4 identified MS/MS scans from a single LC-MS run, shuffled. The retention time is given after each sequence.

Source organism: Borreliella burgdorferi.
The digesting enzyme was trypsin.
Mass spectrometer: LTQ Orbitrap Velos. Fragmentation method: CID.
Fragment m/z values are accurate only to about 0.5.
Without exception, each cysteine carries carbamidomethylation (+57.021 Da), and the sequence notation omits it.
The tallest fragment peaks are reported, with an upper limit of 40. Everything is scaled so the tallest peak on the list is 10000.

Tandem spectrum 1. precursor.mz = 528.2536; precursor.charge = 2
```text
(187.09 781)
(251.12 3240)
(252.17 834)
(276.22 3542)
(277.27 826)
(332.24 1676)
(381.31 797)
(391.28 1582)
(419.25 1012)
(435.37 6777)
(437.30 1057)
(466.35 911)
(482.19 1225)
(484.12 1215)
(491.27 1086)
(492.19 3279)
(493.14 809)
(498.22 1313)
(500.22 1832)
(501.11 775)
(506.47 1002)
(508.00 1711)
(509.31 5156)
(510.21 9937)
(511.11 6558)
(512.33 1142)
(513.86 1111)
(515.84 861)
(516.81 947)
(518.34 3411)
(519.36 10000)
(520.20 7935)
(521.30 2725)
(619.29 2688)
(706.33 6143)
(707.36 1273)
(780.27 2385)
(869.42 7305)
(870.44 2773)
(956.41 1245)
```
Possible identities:
1) VSYSVEDTR, probability 0.99
Peak annotations: 187.09 (b2); 276.22 (y2); 332.24 (b3-H2O); 391.28 (y3); 419.25 (b4-H2O); 435.37 (y7²⁺); 437.30 (b4); 518.34 (b5-H2O); 519.36 (parent-H2O²⁺); 520.20 (y4); 521.30 (y4 iso1); 619.29 (y5); 706.33 (y6); 707.36 (y6 iso1); 780.27 (b7); 869.42 (y7); 870.44 (y7 iso1); 956.41 (y8)
tR = 38.2 min

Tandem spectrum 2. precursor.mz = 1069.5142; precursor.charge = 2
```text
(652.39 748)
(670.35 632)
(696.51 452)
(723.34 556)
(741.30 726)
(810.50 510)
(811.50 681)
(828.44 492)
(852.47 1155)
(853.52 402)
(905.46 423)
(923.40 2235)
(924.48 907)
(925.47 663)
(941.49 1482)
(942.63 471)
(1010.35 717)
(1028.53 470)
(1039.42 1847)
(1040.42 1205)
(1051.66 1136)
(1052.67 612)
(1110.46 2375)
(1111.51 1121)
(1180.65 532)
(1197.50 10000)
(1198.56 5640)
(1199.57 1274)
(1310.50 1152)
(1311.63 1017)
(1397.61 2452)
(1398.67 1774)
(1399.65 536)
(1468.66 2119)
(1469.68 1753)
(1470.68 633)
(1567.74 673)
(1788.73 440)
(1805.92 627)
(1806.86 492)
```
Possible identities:
1) EEIAQVASISANNDSYIGEK, probability 0.99
Peak annotations: 652.39 (b6-H2O); 670.35 (b6); 696.51 (y6); 723.34 (b7-H2O); 741.30 (b7); 810.50 (b8-H2O); 828.44 (b8); 923.40 (b9-H2O); 941.49 (b9); 942.63 (b9 iso1); 1010.35 (b10-H2O); 1028.53 (b10); 1039.42 (y9); 1040.42 (y9 iso1); 1110.46 (y10); 1111.51 (y10 iso1); 1197.50 (y11); 1198.56 (y11 iso1); 1310.50 (y12); 1311.63 (y12 iso1); 1397.61 (y13); 1398.67 (y13 iso1); 1468.66 (y14); 1469.68 (y14 iso1); 1567.74 (y15); 1788.73 (b17-NH3); 1805.92 (b17); 1806.86 (b17 iso1)
tR = 62.6 min

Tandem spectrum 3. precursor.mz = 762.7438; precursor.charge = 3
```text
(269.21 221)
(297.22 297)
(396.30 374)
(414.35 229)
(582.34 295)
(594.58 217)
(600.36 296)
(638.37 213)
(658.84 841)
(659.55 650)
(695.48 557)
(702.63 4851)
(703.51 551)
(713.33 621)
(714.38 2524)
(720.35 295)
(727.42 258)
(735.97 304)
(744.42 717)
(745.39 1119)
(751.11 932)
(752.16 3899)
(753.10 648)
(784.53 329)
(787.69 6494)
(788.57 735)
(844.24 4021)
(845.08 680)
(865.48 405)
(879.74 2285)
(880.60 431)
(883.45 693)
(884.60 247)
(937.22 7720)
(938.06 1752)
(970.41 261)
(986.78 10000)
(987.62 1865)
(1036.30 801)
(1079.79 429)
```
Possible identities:
1) AGSVVDAIAVSEDDEILLVSKR, probability 0.99
Peak annotations: 297.22 (b4-H2O); 396.30 (b5-H2O); 414.35 (b5); 582.34 (b7-H2O); 594.58 (y10²⁺); 600.36 (b7); 658.84 (y11²⁺); 695.48 (b8-H2O); 702.63 (y12²⁺); 713.33 (b8); 714.38 (y20-H2O³⁺ or y20-NH3³⁺); 752.16 (y13²⁺); 784.53 (b9); 787.69 (y14²⁺); 844.24 (y15²⁺); 865.48 (b10-H2O); 879.74 (y16²⁺); 883.45 (b10); 884.60 (b10 iso1); 937.22 (y17²⁺); 970.41 (b11); 986.78 (y18²⁺); 1036.30 (y19²⁺); 1079.79 (y20²⁺)
tR = 85.9 min

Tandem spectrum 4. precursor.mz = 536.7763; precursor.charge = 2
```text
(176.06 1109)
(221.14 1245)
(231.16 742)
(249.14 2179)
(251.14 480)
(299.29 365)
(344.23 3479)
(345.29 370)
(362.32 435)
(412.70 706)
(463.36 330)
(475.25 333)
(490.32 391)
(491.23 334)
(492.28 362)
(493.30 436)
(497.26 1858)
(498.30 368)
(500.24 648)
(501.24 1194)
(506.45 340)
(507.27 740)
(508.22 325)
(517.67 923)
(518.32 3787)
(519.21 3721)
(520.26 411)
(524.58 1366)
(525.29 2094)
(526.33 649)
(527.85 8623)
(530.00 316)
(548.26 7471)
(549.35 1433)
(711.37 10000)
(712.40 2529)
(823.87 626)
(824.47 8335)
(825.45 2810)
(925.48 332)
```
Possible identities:
1) FTIYPFER, probability 0.99
Peak annotations: 221.14 (a2); 231.16 (b2-H2O); 249.14 (b2); 344.23 (b3-H2O); 362.32 (b3); 412.70 (y6²⁺); 463.36 (y7²⁺); 497.26 (a4); 507.27 (b4-H2O); 508.22 (b4-H2O iso1); 525.29 (b4); 526.33 (b4 iso1); 527.85 (parent-H2O²⁺); 548.26 (y4); 549.35 (y4 iso1); 711.37 (y5); 712.40 (y5 iso1); 824.47 (y6); 825.45 (y6 iso1); 925.48 (y7)
tR = 77.3 min